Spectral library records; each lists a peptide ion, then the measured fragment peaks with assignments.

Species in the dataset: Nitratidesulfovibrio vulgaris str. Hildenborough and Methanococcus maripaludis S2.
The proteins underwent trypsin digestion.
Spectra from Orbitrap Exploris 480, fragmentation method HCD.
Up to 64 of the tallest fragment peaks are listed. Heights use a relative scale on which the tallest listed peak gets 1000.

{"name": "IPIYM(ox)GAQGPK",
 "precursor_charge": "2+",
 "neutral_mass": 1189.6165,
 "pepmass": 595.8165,
 "ions": {"1077.540": [112, "y10"], "1013.545": [72, "y10-CH4SO"], "990.475": 11, "980.490": [213, "y9"], "977.500": 15, "916.489": [125, "y9-CH4SO"], "867.624": 16, "867.406": [481, "y8"], "850.383": [12, "y8-NH3"], "849.388": 11, "834.387": 13, "818.914": 17, "806.393": 10, "803.408": [323, "y8-CH4SO"], "800.464": 23, "786.385": 11, "779.410": 10, "777.364": 16, "762.854": 13, "762.364": 11, "761.392": 11, "739.378": 10, "713.432": 45, "704.340": [142, "y7"], "686.326": 10, "649.301": [11, "internal-PIYM(ox)GA"], "640.344": [74, "y7-CH4SO"], "603.823": 11, "589.289": 18, "581.309": 12, "567.226": 12, "563.817": [42, "p-CH4SO^2+"], "557.306": [148, "y6"], "546.276": 14, "539.275": [1000, "y10^2+"], "530.765": [28, "y10-NH3^2+"], "530.269": 14, "521.242": [30, "internal-PIYM(ox)"], "507.276": [188, "y10-CH4SO^2+"], "500.283": [21, "y5"], "490.748": [26, "y9^2+"], "487.294": [19, "b4"], "459.300": [20, "a4"], "458.753": [15, "y9-CH4SO^2+"], "434.205": [48, "y8^2+"], "429.245": [24, "y4"], "412.223": [13, "y4-NH3"], "402.203": 13, "374.208": [58, "internal-PIY"], "324.229": [40, "b3"], "301.187": [53, "y3"], "263.103": 14, "260.200": 13, "249.159": 22, "244.166": [40, "y2"], "211.145": [322, "b2"], "185.164": 10, "183.150": [393, "a2"], "183.129": 16, "147.114": [23, "y1"], "136.076": [15, "imm. Y"], "130.086": [13, "y1-NH3"], "129.102": [41, "y1-H2O"], "120.081": 50}}
How sure: 99%

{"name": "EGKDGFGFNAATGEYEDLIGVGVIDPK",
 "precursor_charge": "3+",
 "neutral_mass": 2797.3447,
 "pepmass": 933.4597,
 "ions": {"1381.613": [95, "b14"], "1363.598": [53, "b14-H2O"], "1274.155": 55, "1255.719": 62, "1254.695": [124, "y12"], "1217.628": 57, "1196.558": 62, "1195.534": [66, "b12"], "1177.532": [62, "b12-H2O"], "1153.600": 91, "1125.661": [179, "y11"], "1103.577": 200, "1094.502": [140, "b11"], "1083.626": 117, "1077.482": [67, "b11-NH3"], "1076.489": [63, "b11-H2O"], "1071.575": 86, "1054.045": 144, "1023.454": [72, "b10"], "1022.538": 55, "1011.622": 53, "1010.658": 83, "1005.441": [54, "b10-H2O"], "970.546": 230, "952.415": [97, "b9"], "951.393": 90, "942.918": [56, "b18-NH3^2+"], "897.547": [424, "y9"], "894.876": [172, "b17^2+"], "877.358": 61, "871.475": 150, "861.480": 136, "838.372": [89, "b8"], "820.365": [91, "b8-H2O"], "800.444": 66, "784.461": [1000, "y8"], "727.443": [156, "y7"], "695.253": 98, "691.306": [107, "b7"], "687.357": 54, "675.375": 75, "654.387": 129, "634.290": [64, "b6"], "628.370": [380, "y6"], "542.313": 57, "541.302": 161, "489.307": 75, "472.281": [83, "y4"], "408.142": [125, "internal-YED"], "359.197": [122, "y3"], "344.155": 54, "313.191": [62, "internal-GVGV"], "293.114": [81, "internal-EY"], "288.120": [86, "internal-TGE"], "244.167": [666, "y2"], "226.156": [67, "y2-H2O"], "186.089": [59, "internal-NA"], "159.077": [59, "a2"], "147.113": [90, "y1"], "136.076": [235, "imm. Y"], "129.103": [295, "y1-H2O"], "120.081": [172, "imm. F"], "110.072": 68, "102.056": [55, "a1"]}}
How sure: 99%

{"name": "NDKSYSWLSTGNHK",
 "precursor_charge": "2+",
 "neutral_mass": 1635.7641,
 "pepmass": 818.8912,
 "ions": {"1353.615": [11, "b12"], "1279.609": [141, "y11"], "1262.587": [17, "y11-NH3"], "1261.610": [17, "y11-H2O"], "1222.623": 16, "1193.562": 33, "1192.577": [83, "y10"], "1029.512": [111, "y9"], "1012.495": [15, "y9-NH3"], "1011.504": [13, "y9-H2O"], "994.460": [22, "b8"], "942.481": [61, "y8"], "881.379": [11, "b7"], "810.382": [111, "p-NH3^2+"], "809.886": [49, "p-H2O^2+"], "804.462": 14, "801.867": 27, "801.385": 26, "761.873": [23, "y13^2+"], "756.393": [57, "y7"], "755.479": 1000, "754.847": 16, "746.340": 19, "745.849": [15, "b13^2+"], "731.839": 11, "728.454": 15, "704.357": [91, "y12^2+"], "695.850": [19, "y12-NH3^2+"], "695.324": 19, "685.402": 10, "643.317": [98, "y6"], "640.306": [11, "y11^2+"], "626.291": [13, "y6-NH3"], "625.307": [10, "y6-H2O"], "608.271": [27, "b5"], "606.347": 17, "591.251": 11, "590.257": [23, "b5-H2O"], "556.284": [30, "y5"], "542.328": 17, "532.281": 11, "455.237": [23, "y4"], "445.205": [60, "b4"], "428.184": [17, "b4-NH3"], "427.195": [33, "b4-H2O"], "409.184": 12, "398.214": [10, "y3"], "358.172": [34, "b3"], "341.145": [30, "b3-NH3"], "340.162": [11, "b3-H2O"], "323.136": 20, "319.199": 16, "284.174": [22, "y2"], "266.162": [12, "y2-H2O"], "254.115": 15, "244.130": [18, "internal-DK"], "230.078": [19, "b2"], "226.120": 18, "175.120": 22, "129.103": [121, "y1-H2O"], "110.072": [14, "imm. H"]}}
How sure: 99%